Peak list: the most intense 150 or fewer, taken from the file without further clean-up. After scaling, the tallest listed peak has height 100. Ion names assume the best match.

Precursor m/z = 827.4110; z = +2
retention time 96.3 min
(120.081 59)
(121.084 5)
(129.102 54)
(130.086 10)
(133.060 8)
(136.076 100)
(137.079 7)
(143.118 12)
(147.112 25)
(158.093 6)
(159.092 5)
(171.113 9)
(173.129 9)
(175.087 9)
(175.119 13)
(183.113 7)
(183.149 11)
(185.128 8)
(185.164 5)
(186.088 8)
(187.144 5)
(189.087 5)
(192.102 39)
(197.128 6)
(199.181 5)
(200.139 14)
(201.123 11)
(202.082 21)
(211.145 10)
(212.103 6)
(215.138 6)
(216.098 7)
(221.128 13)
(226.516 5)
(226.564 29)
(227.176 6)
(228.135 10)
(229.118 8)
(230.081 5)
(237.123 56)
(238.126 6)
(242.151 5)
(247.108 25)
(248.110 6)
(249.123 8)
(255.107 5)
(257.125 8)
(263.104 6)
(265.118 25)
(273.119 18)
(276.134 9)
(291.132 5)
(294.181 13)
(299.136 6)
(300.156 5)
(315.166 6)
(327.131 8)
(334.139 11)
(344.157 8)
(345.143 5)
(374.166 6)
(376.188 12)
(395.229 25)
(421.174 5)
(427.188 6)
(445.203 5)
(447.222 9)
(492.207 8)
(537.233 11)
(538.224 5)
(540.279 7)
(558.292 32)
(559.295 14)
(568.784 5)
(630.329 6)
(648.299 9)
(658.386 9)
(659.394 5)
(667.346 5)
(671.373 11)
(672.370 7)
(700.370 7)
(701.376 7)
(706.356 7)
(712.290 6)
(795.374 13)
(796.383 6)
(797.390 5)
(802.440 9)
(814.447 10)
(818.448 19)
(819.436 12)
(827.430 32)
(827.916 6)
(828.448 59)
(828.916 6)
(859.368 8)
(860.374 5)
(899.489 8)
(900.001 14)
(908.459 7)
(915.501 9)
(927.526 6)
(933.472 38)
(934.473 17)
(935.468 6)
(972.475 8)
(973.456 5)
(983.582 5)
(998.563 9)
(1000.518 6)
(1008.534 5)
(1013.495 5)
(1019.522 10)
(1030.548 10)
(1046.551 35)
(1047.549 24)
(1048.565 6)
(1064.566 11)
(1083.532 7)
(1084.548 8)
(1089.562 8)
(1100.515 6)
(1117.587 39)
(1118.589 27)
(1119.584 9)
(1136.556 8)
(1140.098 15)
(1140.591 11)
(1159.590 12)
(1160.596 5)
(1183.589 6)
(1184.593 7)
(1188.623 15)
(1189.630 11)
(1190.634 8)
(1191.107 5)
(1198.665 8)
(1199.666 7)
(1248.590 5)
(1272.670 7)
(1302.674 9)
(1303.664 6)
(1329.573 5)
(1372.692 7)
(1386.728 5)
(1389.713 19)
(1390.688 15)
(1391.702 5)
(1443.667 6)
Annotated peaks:
| m/z | ion |
|---|---|
| 147.112 | y1 +K |
| 294.181 | y2 +F |
| 395.229 | y3 +T |
| 558.292 | y4 +Y |
| 671.373 | y5 +I |
| 818.448 | y6 +F |
| 933.472 | y7 +D |
| 1046.551 | y8 +L |
| 1117.587 | y9 +A |
| 1188.623 | y10 +A |
| 1302.674 | y11 +N |
| 1389.713 | y12 +S |
| 265.118 | b2 +YT |
| 537.233 | b5 +SNA |
| 129.102 | y1-H2O |
| 130.086 | y1-NH3 |
| 540.279 | y4-H2O |
| 1372.692 | y12-NH3 |
| 247.108 | b2-H2O |
| 334.139 | b3-H2O |
| 237.123 | a2 |
| 158.093 | internal NA-CO |
| 185.128 | internal AL |
| 186.088 | internal NA |
| 189.087 | internal TS |
| 201.123 | internal LD-CO |
| 202.082 | internal SN |
| 221.128 | internal TF-CO |
| 229.118 | internal LD |
| 249.123 | internal TF |
| 255.107 | internal SNA-H2O |
| 257.125 | internal NAA |
| 263.104 | internal DF |
| 273.119 | internal SNA |
| 300.156 | internal ALD |
| 344.157 | internal SNAA |
| 374.166 | internal TSNA |
| 376.188 | internal LDF |
| 447.222 | internal ALDF |
| 120.081 | imm F |
| 136.076 | imm Y |
| 121.084 | imm F M+1 |
| 137.079 | imm Y M+1 |
| 238.126 | a2 M+1 |
| 248.110 | b2-H2O M+1 |
| 559.295 | y4 M+1 |
| 934.473 | y7 M+1 |
| 935.468 | y7 M+2 |
| 1047.549 | y8 M+1 |
| 1118.589 | y9 M+1 |
| 1119.584 | y9 M+2 |
| 1189.630 | y10 M+1 |
| 1190.634 | y10 M+2 |
ID: YTSNAALDFIYTFK
Confidence in the match: 99%
Mods: none | Mass error: -0.7 ppm | Bond coverage: 12 of 13 | Protein match: PDZ domain-containing protein (Ferpe_1159, H9UCL5) | Position in protein: 369-382 | Observed mass: 1652.807 Da | Residues the ladder does not order: Y1-T2

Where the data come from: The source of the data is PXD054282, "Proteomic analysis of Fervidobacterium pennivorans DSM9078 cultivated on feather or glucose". The sample was sourced from Fervidobacterium pennivorans DSM 9078. Enzyme: trypsin. Note that the instrument was Orbitrap Exploris 480.